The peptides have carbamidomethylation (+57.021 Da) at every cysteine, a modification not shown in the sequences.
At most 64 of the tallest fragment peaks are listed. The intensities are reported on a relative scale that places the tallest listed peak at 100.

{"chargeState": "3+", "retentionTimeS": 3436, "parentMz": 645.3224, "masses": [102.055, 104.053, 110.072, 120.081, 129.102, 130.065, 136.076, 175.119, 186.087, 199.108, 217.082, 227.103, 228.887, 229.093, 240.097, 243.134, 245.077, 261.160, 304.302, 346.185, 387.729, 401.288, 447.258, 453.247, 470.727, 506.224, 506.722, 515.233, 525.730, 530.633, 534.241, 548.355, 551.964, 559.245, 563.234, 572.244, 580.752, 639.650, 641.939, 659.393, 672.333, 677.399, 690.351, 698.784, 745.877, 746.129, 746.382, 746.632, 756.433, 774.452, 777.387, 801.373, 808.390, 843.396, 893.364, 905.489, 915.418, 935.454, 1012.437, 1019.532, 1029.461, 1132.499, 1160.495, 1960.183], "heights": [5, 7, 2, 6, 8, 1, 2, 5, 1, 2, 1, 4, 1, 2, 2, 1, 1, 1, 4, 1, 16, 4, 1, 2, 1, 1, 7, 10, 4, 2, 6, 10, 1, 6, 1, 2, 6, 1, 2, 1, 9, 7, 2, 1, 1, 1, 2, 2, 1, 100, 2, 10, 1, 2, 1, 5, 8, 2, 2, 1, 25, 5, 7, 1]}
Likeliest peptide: GTREDIENNMPEFLLR
Certainty: 0.99
PTMs: none
Calculated mass: 1932.9364 Da
Mass error: +4.7 ppm
Explained intensity: 83%
Bond coverage: 11 of 15
Source protein: DNA excision repair protein ERCC-6-like 2 (ERCC6L2, Q5T890)
Taxon: Homo sapiens
Observed mass: 1932.945 Da
Residues the ladder does not order: G1-E4
Peak annotations: 774.452: y6, 1029.461: b9, 387.729: y6^2, 548.355: y4, 515.233: b9^2, 801.373: b7, 672.333: b6, 915.418: b8, 677.399: y5, 104.053: Imm-M, 506.722: b9-NH3^2, 1160.495: b10, 559.245: b5, 120.081: Imm-F, 580.752: b10^2, 905.489: y7, 1132.499: a10, 102.055: Imm-E, 175.119: y1, 401.288: y3, 227.103: int PE, 572.244: b10-NH3^2, 199.108: int PE-CO, 746.382: y12^2 isotope, 453.247: y7^2, 229.093: int NN, 1012.437: b9-NH3, 1019.532: y8, 745.877: y12^2, 659.393: y5-H2O, 756.433: y6-H2O, 506.224: b9-H2O^2, 217.082: int ED-CO, 243.134: int IE, 261.160: int FL, 245.077: int ED, 639.650: p-NH3^3

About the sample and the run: Organism of origin: Homo sapiens. Experimental condition: strain: U2OS; material: cells; method: Q Exactive HF; fraction: F4. Proteins were subjected to digestion with trypsin. Frag. method: HCD.